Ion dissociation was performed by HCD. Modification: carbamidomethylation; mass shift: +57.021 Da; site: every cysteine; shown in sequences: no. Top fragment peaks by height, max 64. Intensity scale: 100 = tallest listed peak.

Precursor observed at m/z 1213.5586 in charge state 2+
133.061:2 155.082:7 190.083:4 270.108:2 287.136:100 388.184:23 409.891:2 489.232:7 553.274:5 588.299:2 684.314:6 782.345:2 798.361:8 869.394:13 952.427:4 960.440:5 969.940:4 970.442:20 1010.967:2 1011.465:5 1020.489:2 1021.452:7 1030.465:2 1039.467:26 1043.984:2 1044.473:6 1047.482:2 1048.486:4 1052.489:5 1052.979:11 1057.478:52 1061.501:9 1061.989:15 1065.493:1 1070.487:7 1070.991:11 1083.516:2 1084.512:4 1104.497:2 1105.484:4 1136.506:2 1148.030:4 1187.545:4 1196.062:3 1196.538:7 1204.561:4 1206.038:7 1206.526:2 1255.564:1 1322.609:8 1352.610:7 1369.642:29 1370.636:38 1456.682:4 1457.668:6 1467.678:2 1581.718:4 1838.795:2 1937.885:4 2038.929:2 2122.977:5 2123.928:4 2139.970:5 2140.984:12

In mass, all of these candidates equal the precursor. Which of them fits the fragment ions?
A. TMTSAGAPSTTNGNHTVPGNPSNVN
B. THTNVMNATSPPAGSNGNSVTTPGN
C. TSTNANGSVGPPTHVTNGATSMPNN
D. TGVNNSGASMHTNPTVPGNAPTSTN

Select B (THTNVMNATSPPAGSNGNSVTTPGN).

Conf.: 99%
Explained peaks: 133.061 y1, 155.082 int. PG, 190.083 y2, 270.108 y3-NH3, 287.136 y3, 388.184 y4, 489.232 y5, 553.274 b5, 588.299 y6, 684.314 b6, 782.345 b16-NH3++, 798.361 b7, 869.394 b8, 952.427 b9-H2O, 960.440 y10, 970.442 b9, 1010.967 b21-H2O++, 1011.465 b21-NH3++, 1039.467 b10-H2O, 1047.482 y11, 1057.478 b10, 1061.501 b22-H2O++, 1061.989 b22-NH3++, 1070.487 b22++, 1070.991 b22++ isotope, 1104.497 y12, 1136.506 b11-H2O, 1204.561 p-H2O++, 1255.564 y14-NH3, 1322.609 b13, 1352.610 y15-NH3, 1369.642 y15, 1370.636 y15 isotope, 1456.682 y16, 1838.795 b19, 1937.885 b20, 2038.929 b21, 2122.977 b22-NH3, 2139.970 b22, 2140.984 b22 isotope